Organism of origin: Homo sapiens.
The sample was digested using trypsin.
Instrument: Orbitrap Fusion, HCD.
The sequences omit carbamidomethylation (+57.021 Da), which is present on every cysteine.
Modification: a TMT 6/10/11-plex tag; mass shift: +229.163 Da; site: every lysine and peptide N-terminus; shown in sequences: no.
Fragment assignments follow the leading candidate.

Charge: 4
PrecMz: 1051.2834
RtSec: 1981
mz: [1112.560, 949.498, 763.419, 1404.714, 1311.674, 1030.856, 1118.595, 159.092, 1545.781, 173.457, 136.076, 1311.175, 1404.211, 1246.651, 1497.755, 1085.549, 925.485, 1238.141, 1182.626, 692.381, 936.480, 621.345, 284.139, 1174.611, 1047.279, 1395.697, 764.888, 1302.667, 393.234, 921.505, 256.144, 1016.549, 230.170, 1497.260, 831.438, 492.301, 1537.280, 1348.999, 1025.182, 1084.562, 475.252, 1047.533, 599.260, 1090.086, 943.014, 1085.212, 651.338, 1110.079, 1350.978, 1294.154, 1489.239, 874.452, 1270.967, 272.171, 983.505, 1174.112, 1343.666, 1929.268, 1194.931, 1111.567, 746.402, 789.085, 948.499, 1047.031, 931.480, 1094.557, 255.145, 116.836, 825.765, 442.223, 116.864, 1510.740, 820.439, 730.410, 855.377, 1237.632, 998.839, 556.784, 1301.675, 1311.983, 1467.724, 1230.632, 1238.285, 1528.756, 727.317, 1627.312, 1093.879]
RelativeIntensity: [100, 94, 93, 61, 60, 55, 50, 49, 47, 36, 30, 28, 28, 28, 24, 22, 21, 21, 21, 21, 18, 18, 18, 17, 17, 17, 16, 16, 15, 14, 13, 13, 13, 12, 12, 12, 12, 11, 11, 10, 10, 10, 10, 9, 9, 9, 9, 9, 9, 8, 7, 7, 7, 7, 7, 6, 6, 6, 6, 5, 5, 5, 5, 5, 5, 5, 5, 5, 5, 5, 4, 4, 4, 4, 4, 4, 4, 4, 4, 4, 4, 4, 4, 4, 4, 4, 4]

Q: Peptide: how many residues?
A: The peptide is 31 residues long.

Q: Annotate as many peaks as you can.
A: b7 at 1112.560 | b6 at 949.498 | b5 at 763.419 | y22(2+)+i at 1404.714 | y21(2+)+i at 1311.674 | y24(3+) at 1030.856 | y18(2+) at 1118.595 | imm W at 159.092 | y24(2+) at 1545.781 | imm Y at 136.076 | y21(2+) at 1311.175 | y22(2+) at 1404.211 | y20(2+) at 1246.651 | y23(2+)+i at 1497.755 | y25(3+)+i at 1085.549 | y9 at 925.485 | y20-NH3(2+) at 1238.141 | y19(2+) at 1182.626 | b4 at 692.381 | y22(3+) at 936.480 | b3 at 621.345 | internal PW at 284.139 | y19-NH3(2+)+i at 1174.611 | prec-NH3(4+)+i at 1047.279 | b9 at 1395.697 | y21-NH3(2+) at 1302.667 | b1 at 393.234 | a6 at 921.505 | internal PW-CO at 256.144 | y16(2+) at 1016.549 | tag ion at 230.170 | y23(2+) at 1497.260 | y20(3+) at 831.438 | b2 at 492.301 | y24-NH3(2+) at 1537.280 | a7 at 1084.562 | prec-NH3(4+)+2i at 1047.533 | internal PWWE at 599.260 | y17(2+) at 1090.086 | y15(2+) at 943.014 | y25(3+) at 1085.212 | y12(2+) at 651.338 | y18-NH3(2+) at 1110.079 | y21(3+) at 874.452 | y2 at 272.171 | y19-NH3(2+) at 1174.112 | prec-NH3(4+) at 1047.031 | b6-H2O at 931.480 | b7-H2O at 1094.557 | y2-NH3 at 255.145 | y14-NH3 at 1510.740 | internal PWWEQQ at 855.377 | y12 at 1301.675 | internal PWWEQ at 727.317 | y25(2+) at 1627.312

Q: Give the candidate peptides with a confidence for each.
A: YVEAAWYPWWEQQGFFKPEYGRPNVSAANPR
ID confidence: high

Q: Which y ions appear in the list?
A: y2, y9, y12, y15, y16, y17, y18, y19, y20, y21, y22, y23, y24 and y25.

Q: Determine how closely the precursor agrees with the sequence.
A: Calc. m/z 1051.2824, error +1.0 ppm.